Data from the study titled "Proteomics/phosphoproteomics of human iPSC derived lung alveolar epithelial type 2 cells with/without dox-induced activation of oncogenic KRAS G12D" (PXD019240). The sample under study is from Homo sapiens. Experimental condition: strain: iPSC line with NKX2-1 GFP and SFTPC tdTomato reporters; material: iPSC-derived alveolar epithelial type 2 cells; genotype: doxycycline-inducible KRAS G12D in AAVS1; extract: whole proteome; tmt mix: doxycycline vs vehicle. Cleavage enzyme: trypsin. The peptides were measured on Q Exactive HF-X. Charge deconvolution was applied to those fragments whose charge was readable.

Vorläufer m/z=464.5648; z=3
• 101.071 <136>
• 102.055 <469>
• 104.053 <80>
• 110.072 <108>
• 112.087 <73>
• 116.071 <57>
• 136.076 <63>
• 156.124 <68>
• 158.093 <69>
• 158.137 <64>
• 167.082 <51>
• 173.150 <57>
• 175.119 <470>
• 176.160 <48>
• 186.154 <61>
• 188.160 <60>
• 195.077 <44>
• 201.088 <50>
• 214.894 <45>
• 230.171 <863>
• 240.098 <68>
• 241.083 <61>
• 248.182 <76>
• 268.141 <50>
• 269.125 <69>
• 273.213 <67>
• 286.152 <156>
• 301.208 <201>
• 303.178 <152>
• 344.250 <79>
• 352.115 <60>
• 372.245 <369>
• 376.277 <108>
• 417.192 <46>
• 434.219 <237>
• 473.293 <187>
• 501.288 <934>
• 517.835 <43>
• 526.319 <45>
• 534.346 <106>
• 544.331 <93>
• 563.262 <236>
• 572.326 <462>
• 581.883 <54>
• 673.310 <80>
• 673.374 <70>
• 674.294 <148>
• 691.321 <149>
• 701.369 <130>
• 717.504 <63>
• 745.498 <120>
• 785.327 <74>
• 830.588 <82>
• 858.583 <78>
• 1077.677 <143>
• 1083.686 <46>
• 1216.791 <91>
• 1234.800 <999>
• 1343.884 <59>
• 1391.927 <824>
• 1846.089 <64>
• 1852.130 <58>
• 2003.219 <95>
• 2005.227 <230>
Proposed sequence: (tmt)-AAEAEQEMQR (very high, 99%)
Modified residues: a TMT 6/10/11-plex tag on the N-terminus
Formula: C53[13C]4H95N16[15N]O21S
Theoretical neutral mass: 1390.6714 Da
Intensity explained: 57%
Bonds covered: 9 of 9
Protein match: Merlin (NF2, P35240)
Species: Homo sapiens
Order not shown by the fragments: none
Ions assigned:
175.119  y1
303.178  y2
434.219  y3
563.262  y4
691.321  y5
301.208  b1
372.245  b2
501.288  b3
572.326  b4
701.369  b5
158.093  y1-17
286.152  y2-17
417.192  y3-17
673.310  y5-18
674.294  y5-17
273.213  a1
344.250  a2
473.293  a3
544.331  a4
673.374  a5
201.088  int. AE
101.071  imm Q
102.055  imm E
104.053  imm M
112.087  imm R-17
230.171  cleaved tag